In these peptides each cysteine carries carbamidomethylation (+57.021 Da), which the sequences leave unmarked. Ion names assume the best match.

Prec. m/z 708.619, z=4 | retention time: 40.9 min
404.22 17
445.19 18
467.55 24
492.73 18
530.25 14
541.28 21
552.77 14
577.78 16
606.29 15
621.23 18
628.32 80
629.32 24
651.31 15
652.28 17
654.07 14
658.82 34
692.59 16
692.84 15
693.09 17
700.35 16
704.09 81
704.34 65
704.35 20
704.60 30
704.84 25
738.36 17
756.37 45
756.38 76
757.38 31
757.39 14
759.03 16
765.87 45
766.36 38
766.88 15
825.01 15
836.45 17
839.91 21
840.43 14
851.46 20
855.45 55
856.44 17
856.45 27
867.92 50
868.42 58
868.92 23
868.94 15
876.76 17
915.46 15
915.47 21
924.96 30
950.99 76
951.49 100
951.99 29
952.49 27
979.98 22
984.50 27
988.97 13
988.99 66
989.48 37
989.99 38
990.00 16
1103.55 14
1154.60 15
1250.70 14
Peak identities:
704.09	prec-H2O++++
628.32	y6
756.38	y7
988.99	b18++
868.42	b16++
855.45	y8
765.87	b14++
757.38	y7 M+1
924.96	b17++
984.50	y9
629.32	y6 M+1
979.98	b18-H2O++
839.91	b15++
541.28	y5
915.47	b17-H2O++
492.73	y9++
738.36	y7-H2O
404.22	y4
856.44	y8 M+1
700.35	b13++
577.78	y11++
651.31	y12++
1154.60	y11
Sequences that fit:
1. EAEIKNGRLAM[Oxidation]IGMFGLEVQSHVTGK (more likely than not, 80%)
2. EAEIKNGRLAMIGM[Oxidation]FGLEVQSHVTGK (less likely, 10%)
Observed mass: 2830.447 Da

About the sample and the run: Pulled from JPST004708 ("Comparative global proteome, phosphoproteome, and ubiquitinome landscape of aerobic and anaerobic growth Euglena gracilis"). Derived from Euglena gracilis. Sample conditions: strain: NIES-48; material: cells; treatment: aerobic; medium: nitrogen-free modified Cramer-Myers medium pH 3.5; extract: K-epsilon-GG ubiquitin remnant peptide enrichment; method: timsTOF HT, 60 min gradient, DDA. Peptides were generated by digestion with trypsin. Fragments were measured at unit resolution, so match them within 0.5 m/z.